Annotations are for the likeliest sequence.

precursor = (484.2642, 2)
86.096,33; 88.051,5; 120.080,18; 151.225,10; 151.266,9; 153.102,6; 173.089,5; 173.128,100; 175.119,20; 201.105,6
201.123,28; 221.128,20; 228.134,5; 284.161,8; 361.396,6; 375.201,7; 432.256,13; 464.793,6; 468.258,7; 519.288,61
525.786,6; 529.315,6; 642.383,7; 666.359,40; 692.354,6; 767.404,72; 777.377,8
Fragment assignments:
  173.128 a2+
  767.404 y7+
  519.288 y5+
  666.359 y6+
  86.096 imm. L/I
  201.123 b2+
  175.119 y1+
  120.080 imm. F
  432.256 y4+
  284.161 b3-H2O+
  375.201 y7-H2O++
Best hit: SLTFSGSLR
Match confidence: 0.99
Modified residues: none
Chemical formula: C42H70N12O14
Precursor mass error: +0.4 ppm
Bond coverage: 5 of 8
Neutral mass: 966.514 Da

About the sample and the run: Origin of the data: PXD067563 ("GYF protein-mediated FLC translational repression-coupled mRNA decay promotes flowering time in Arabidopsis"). Source species: Arabidopsis thaliana. Sample conditions: material: seedlings; time: 1 week old; genotype: wild type; treatment: GFP-Trap pull-down; extract: GFP-Trap immunoprecipitate, on-bead digest. The protease here was trypsin. Data were collected with HCD fragmentation on Orbitrap Eclipse.